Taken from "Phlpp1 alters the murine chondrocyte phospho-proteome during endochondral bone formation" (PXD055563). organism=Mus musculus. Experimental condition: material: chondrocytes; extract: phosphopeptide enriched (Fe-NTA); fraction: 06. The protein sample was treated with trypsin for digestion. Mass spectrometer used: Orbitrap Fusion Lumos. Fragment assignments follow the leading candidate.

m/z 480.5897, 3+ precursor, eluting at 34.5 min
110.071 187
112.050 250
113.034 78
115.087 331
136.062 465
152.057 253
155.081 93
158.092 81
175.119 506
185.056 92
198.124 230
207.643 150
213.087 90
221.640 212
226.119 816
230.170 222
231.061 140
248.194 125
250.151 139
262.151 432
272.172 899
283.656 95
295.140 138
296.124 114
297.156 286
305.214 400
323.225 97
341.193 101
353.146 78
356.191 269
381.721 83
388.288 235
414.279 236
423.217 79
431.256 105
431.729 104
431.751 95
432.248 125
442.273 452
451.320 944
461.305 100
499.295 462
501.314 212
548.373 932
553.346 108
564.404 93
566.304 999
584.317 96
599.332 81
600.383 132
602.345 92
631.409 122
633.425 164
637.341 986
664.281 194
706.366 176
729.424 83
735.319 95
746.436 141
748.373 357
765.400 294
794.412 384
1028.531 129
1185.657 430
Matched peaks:
| m/z | ion |
|---|---|
| 451.32 | y1 |
| 548.37 | y2 |
| 499.30 | b2 |
| 442.27 | b1 |
| 305.21 | whole tag |
| 794.41 | b5-H3PO4 |
| 356.19 | b4²⁺ |
| 414.28 | a1 |
| 221.64 | b1²⁺ |
| 110.07 | H immonium |
| 746.44 | y4-H3PO4 |
| 250.15 | b2²⁺ |
| 631.41 | y3-H3PO4 |
Best match: (+304.21)-HGPDT(+79.97)PK(+304.21)
Estimated probability: 99%
Error: +0.4 ppm
Matched intensity: 29%
Cleavages seen: 5 of 6
Protein: Hamartin (Tsc1, Q9EP53)
Protein positions: 540-546
Neutral mass: 1438.747 Da